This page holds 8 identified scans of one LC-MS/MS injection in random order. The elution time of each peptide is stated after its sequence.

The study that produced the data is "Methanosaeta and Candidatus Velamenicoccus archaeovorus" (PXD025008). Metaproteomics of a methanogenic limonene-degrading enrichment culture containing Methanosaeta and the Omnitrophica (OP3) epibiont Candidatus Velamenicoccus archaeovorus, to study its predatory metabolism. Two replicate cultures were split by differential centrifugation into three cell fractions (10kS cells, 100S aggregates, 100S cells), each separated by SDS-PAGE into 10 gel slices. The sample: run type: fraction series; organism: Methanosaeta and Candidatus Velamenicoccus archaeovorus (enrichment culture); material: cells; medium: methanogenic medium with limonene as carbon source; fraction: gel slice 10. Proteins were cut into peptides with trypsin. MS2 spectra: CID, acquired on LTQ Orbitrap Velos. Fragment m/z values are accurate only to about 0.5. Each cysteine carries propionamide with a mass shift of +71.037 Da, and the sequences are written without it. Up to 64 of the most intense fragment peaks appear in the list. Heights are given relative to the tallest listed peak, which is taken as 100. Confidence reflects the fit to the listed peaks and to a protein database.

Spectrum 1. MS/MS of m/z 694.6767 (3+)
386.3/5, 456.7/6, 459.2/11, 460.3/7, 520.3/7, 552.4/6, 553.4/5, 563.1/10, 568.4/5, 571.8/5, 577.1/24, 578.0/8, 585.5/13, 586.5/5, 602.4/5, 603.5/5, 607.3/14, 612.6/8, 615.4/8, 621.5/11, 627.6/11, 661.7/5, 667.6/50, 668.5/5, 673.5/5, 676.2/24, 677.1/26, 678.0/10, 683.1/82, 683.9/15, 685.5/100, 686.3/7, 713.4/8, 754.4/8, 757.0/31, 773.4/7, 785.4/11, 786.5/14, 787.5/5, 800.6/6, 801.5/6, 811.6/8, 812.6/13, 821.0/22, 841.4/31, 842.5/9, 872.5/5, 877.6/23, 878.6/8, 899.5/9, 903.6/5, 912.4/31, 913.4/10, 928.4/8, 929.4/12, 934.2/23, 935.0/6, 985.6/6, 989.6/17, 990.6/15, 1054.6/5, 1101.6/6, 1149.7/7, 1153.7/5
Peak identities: 456.7 -> y(10)(2+), 520.3 -> y(6), 552.4 -> b(5)-H2O, 563.1 -> y(12)(2+), 585.5 -> y(18)(3+) or b(11)(2+), 607.3 -> y(7), 621.5 -> b(12)(2+), 627.6 -> y(13)(2+), 713.4 -> y(15)(2+), 754.4 -> y(8), 757.0 -> y(16)(2+), 821.0 -> y(17)(2+), 841.4 -> y(9), 842.5 -> y(9)+i, 877.6 -> y(18)(2+), 912.4 -> y(10), 913.4 -> y(10)+i, 929.4 -> a(9), 934.2 -> y(19)(2+)
Ranked matches:
* QSIIQSGDKNVASM(ox)SGSASAK, probability 0.99
Retention time: 22.0 min

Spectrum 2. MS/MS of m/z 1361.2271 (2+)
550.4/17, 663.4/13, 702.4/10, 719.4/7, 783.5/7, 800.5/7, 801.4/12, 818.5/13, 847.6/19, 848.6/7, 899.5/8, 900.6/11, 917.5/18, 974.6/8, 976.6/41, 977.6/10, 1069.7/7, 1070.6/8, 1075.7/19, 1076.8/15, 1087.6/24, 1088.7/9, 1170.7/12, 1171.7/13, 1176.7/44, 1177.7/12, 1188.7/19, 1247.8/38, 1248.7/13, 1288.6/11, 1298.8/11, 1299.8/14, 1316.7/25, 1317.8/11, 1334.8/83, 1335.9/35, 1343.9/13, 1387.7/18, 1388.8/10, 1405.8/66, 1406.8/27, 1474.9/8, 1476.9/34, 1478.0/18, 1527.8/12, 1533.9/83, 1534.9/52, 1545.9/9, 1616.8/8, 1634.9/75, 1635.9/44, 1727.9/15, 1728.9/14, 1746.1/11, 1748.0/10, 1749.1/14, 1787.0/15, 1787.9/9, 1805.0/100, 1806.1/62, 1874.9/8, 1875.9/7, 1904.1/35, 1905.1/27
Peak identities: 550.4 -> y(4), 663.4 -> y(5), 702.4 -> b(7)-NH3, 719.4 -> b(7), 800.5 -> b(8)-H2O, 801.4 -> b(8)-NH3, 818.5 -> b(8), 847.6 -> y(7), 848.6 -> y(7)+i, 899.5 -> b(9)-H2O, 900.6 -> b(9)-NH3, 917.5 -> b(9), 974.6 -> b(10), 976.6 -> y(8), 977.6 -> y(8)+i, 1069.7 -> b(11)-H2O, 1070.6 -> b(11)-NH3, 1075.7 -> y(9), 1076.8 -> y(9)+i, 1087.6 -> b(11), 1088.7 -> b(11)+i, 1170.7 -> b(12)-H2O, 1171.7 -> b(12)-NH3, 1176.7 -> y(10), 1177.7 -> y(10)+i, 1188.7 -> b(12), 1247.8 -> y(11), 1248.7 -> y(11)+i, 1298.8 -> b(14)-H2O, 1299.8 -> b(14)-NH3, 1316.7 -> b(14), 1334.8 -> y(12), 1335.9 -> y(12)+i, 1387.7 -> b(15), 1405.8 -> y(13), 1406.8 -> y(13)+i, 1474.9 -> b(16), 1476.9 -> y(14), 1478.0 -> y(14)+i, 1527.8 -> b(17)-H2O, 1533.9 -> y(15), 1534.9 -> y(15)+i, 1545.9 -> b(17), 1616.8 -> y(16)-H2O, 1634.9 -> y(16), 1635.9 -> y(16)+i, 1727.9 -> b(19)-H2O, 1746.1 -> b(19), 1748.0 -> y(17), 1787.0 -> y(18)-H2O, 1787.9 -> y(18)-H2O+i, 1805.0 -> y(18), 1806.1 -> y(18)+i, 1874.9 -> b(20), 1875.9 -> b(20)+i, 1904.1 -> y(19), 1905.1 -> y(19)+i
Ranked matches:
* VNAASEFVVGLTGAASATVEALIQQFK, probability 0.99
Retention time: 78.4 min

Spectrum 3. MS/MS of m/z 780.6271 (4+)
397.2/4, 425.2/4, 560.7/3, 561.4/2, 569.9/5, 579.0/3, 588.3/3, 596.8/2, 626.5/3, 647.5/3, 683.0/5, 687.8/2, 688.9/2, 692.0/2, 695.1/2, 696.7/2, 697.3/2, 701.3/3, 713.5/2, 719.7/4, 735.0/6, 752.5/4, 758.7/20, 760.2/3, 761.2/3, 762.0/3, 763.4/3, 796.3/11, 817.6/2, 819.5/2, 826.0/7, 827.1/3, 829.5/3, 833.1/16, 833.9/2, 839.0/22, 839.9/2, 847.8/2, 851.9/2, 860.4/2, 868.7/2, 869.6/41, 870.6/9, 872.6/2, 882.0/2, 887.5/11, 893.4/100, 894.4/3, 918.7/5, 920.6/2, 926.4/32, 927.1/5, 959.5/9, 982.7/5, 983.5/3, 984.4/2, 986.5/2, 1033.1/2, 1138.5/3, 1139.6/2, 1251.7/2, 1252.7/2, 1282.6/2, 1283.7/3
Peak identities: 425.2 -> b(4)-H2O, 579.0 -> b(10)(2+), 588.3 -> b(5)-H2O, 692.0 -> b(12)(2+), 758.7 -> y(19)(3+), 796.3 -> y(20)(3+), 826.0 -> y(13)(2+), 829.5 -> b(7)-H2O, 833.1 -> y(21)-H2O(3+) or y(21)-NH3(3+), 839.0 -> y(21)(3+), 869.6 -> y(14)(2+), 887.5 -> y(22)-H2O(3+) or y(22)-NH3(3+), 893.4 -> y(22)(3+), 926.4 -> y(7), 959.5 -> y(24)(3+), 982.7 -> y(16)(2+), 1138.5 -> b(10)-H2O, 1139.6 -> b(10)-H2O+i, 1251.7 -> b(11)-H2O, 1252.7 -> b(11)-H2O+i
Ranked matches:
* EDVVYQLATHILSEEVTHEEM(ox)FENLK, probability 0.99
Retention time: 75.0 min

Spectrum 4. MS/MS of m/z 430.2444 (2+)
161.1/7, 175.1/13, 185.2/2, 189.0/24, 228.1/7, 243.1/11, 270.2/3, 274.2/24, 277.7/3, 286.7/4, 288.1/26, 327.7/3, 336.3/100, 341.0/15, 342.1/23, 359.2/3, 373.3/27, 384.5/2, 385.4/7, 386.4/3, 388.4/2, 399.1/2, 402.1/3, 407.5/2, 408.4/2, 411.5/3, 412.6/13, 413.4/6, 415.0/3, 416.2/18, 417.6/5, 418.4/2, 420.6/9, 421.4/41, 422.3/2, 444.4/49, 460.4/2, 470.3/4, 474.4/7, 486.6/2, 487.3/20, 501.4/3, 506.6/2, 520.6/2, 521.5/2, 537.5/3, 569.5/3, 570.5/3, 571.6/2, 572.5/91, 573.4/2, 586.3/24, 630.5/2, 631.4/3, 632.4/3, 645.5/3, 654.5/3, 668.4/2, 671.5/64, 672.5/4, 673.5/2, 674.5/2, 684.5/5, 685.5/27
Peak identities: 161.1 -> a(2), 175.1 -> y(1), 189.0 -> b(2), 270.2 -> b(3)-H2O, 274.2 -> y(2), 288.1 -> b(3), 336.3 -> y(6)(2+), 373.3 -> y(3), 416.2 -> b(4), 421.4 -> precursor-H2O(2+), 444.4 -> y(4), 470.3 -> b(5)-NH3, 487.3 -> b(5), 572.5 -> y(5), 573.4 -> y(5)+i, 586.3 -> b(6), 668.4 -> b(7)-NH3, 671.5 -> y(6), 672.5 -> y(6)+i, 685.5 -> b(7)
Ranked matches:
* GMVQAVVR, probability 0.99
Retention time: 23.8 min

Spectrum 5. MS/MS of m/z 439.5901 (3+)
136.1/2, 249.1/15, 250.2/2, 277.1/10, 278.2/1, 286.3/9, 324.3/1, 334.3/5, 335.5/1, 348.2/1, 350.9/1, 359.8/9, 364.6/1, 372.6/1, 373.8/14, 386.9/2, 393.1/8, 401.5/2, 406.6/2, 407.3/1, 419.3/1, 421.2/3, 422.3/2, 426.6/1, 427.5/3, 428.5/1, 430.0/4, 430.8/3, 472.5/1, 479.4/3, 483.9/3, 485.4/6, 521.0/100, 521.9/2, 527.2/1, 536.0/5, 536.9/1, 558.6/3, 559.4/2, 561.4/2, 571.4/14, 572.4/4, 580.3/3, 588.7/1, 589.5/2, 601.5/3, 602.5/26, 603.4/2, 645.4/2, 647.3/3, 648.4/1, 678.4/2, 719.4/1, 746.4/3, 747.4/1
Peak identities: 136.1 -> Imm-Y, 249.1 -> a(2), 277.1 -> b(2), 393.1 -> b(7)-NH3(2+), 485.4 -> y(8)(2+), 521.0 -> y(9)(2+), 602.5 -> y(10)(2+), 645.4 -> y(5)
Ranked matches:
* IYAVPKEDIIR, probability 0.99
Retention time: 37.6 min

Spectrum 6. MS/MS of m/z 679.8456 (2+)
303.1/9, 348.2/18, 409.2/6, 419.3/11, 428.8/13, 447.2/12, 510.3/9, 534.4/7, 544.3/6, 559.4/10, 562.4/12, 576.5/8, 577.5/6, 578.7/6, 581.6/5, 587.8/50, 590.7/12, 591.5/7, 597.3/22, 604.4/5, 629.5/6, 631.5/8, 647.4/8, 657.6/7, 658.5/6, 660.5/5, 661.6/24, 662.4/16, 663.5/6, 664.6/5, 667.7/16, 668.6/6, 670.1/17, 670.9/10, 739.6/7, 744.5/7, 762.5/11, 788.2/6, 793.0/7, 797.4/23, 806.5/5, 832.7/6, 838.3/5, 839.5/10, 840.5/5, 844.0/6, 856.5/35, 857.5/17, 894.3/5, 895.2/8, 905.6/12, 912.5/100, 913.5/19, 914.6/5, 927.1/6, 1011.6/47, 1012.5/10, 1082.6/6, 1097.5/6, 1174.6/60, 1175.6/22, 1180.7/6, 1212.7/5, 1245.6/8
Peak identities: 348.2 -> b(3), 409.2 -> y(3), 419.3 -> a(4), 447.2 -> b(4), 510.3 -> y(4), 534.4 -> a(5), 544.3 -> b(5)-H2O, 562.4 -> b(5), 587.8 -> y(10)(2+), 597.3 -> y(5), 647.4 -> a(6), 657.6 -> b(6)-H2O, 744.5 -> b(7)-H2O, 762.5 -> b(7), 797.4 -> y(7), 894.3 -> y(8)-H2O, 912.5 -> y(8), 913.5 -> y(8)+i, 1011.6 -> y(9), 1012.5 -> y(9)+i, 1097.5 -> b(10), 1174.6 -> y(10), 1175.6 -> y(10)+i, 1212.7 -> b(11), 1245.6 -> y(11)
Ranked matches:
* IAYVDLSSTFDK, probability 0.99
Retention time: 56.0 min

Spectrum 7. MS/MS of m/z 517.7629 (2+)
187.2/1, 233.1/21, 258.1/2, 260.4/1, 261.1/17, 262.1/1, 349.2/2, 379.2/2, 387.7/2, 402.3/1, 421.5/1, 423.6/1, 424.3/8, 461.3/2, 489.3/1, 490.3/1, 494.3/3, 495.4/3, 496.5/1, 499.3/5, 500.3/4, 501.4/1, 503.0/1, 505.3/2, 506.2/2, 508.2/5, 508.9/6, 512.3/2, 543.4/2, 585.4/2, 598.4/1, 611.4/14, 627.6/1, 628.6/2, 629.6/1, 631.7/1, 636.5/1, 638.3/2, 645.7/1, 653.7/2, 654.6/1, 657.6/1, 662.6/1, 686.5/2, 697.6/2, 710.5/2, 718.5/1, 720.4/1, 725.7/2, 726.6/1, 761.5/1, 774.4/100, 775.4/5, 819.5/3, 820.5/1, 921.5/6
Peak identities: 233.1 -> a(2), 261.1 -> b(2), 349.2 -> y(3), 387.7 -> y(6)(2+), 424.3 -> b(3), 494.3 -> y(4)-H2O, 508.9 -> precursor-H2O(2+), 611.4 -> y(5), 774.4 -> y(6), 775.4 -> y(6)+i, 921.5 -> y(7)
Ranked matches:
* LFYVYSDK, probability 0.99
Retention time: 42.8 min

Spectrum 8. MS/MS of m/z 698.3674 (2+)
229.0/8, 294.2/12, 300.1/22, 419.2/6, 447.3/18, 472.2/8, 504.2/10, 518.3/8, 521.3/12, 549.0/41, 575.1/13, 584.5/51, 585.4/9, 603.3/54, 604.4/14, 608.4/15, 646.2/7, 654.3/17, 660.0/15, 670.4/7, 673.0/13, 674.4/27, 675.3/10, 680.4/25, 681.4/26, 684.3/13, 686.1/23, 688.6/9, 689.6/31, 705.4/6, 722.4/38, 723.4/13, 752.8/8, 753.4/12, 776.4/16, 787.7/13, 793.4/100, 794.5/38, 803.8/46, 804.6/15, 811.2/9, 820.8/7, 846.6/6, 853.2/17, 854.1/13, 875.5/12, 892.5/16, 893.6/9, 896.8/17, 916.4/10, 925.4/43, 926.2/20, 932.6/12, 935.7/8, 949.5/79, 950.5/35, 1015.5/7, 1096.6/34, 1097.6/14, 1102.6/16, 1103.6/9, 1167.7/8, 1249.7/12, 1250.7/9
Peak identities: 294.2 -> y(2), 300.1 -> b(3), 419.2 -> a(4), 447.3 -> b(4), 504.2 -> b(5), 521.3 -> y(4), 549.0 -> y(10)(2+), 584.5 -> y(11)(2+), 603.3 -> b(6), 604.4 -> b(6)+i, 608.4 -> y(5), 674.4 -> b(7), 675.3 -> b(7)+i, 689.6 -> precursor-H2O(2+), 705.4 -> y(6)-NH3, 722.4 -> y(6), 723.4 -> y(6)+i, 776.4 -> y(7)-NH3, 793.4 -> y(7), 794.5 -> y(7)+i, 875.5 -> b(9) or y(8)-NH3, 892.5 -> y(8), 893.6 -> y(8)+i, 949.5 -> y(9), 950.5 -> y(9)+i, 1096.6 -> y(10), 1097.6 -> y(10)+i, 1102.6 -> b(11), 1103.6 -> b(11)+i, 1167.7 -> y(11), 1249.7 -> b(12), 1250.7 -> b(12)+i
Ranked matches:
* DLAFGVANSNLFK, probability 0.99
Retention time: 64.7 min